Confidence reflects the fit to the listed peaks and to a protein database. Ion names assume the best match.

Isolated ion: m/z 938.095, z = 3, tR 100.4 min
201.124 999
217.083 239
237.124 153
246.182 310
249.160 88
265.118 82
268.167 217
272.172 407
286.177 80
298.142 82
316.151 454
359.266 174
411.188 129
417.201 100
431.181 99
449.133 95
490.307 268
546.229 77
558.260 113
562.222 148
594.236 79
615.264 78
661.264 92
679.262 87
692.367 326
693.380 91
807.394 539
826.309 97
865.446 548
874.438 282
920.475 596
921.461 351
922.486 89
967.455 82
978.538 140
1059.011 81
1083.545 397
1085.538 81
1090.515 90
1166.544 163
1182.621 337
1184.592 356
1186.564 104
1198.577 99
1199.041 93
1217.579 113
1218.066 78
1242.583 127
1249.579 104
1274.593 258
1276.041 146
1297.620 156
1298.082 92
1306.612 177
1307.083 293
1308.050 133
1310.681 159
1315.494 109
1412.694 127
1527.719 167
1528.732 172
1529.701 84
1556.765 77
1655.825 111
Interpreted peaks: 246.182 [y2 +VK]; 359.266 [y3 +L]; 490.307 [y4 +M]; 692.367 [y6 +SD]; 807.394 [y7 +D]; 920.475 [y8 +L]; 1083.545 [y9 +Y]; 1184.592 [y10 +T]; 1412.694 [y12 +DL]; 1527.719 [y13 +D]; 1655.825 [y14 +K]; 967.455 [y16^2 +M[Oxidation]M]; 1090.515 [y18^2 +M[Oxidation]V]; 201.124 [b2 +TV]; 316.151 [b3 +D]; 417.201 [b4 +T]; 298.142 [b3-H2O]; 615.264 [b6-H2O]; 217.083 [int(DT)]; 237.124 [int(TY-CO)]; 265.118 [int(TY)]; 431.181 [int(LDSD)]; 449.133 [int(DSDM)]; 1528.732 [y13+i]
Best hit: TVDTSEM[Oxidation]VM[Oxidation]MKDDLTYLDSDMLVK (0.50); TVDTSEM[Oxidation]VMM[Oxidation]KDDLTYLDSDMLVK (0.45)
Observed mass: 2811.263 Da

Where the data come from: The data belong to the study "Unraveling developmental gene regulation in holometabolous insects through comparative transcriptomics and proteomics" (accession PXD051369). The sample was sourced from Bombyx mori. Experimental condition: material: whole animal; time: pupa, day 3 post-pupation; stage: pupa. enzyme=trypsin. MS2 spectra: HCD, acquired on Orbitrap Exploris 480.